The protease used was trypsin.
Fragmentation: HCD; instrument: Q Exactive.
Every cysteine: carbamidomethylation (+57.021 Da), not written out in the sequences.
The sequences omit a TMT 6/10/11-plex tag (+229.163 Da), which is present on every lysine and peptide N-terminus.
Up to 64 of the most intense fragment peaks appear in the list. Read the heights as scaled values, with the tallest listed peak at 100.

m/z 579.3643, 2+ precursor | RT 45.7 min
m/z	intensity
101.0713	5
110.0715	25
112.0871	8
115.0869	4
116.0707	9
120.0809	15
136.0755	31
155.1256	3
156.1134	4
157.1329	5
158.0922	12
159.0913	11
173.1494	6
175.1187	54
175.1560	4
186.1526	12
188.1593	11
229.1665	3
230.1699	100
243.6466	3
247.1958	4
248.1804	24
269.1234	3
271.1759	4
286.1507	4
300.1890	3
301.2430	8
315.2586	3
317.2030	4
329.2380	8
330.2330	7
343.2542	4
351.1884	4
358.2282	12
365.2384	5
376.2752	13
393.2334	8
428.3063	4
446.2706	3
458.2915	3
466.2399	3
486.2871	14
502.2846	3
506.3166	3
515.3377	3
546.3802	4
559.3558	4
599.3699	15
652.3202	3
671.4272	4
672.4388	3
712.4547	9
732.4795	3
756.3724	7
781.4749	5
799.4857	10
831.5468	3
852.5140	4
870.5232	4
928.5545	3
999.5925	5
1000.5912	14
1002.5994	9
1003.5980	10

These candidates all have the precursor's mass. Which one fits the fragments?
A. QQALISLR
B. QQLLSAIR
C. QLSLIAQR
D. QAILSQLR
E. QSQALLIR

B
How many b and y ions does each candidate match? 5 for A, 10 for B, 3 for C, 4 for D and 3 for E.

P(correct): 99%
Fragment matches: 230.17 tag ion | 175.12 y(1) | 599.37 b(3) | 486.29 b(2) | 158.09 y(1)-NH3 | 358.23 b(1) | 799.49 b(5) | 712.45 b(4) | 112.09 imm R-NH3 | 330.23 a(1) | 781.47 b(5)-H2O | 101.07 imm Q | 852.51 b(6)-H2O | 870.52 b(6) | 559.36 y(5) | 271.18 y(2)-NH3 | 672.44 y(6) | 446.27 y(4) | 458.29 a(2)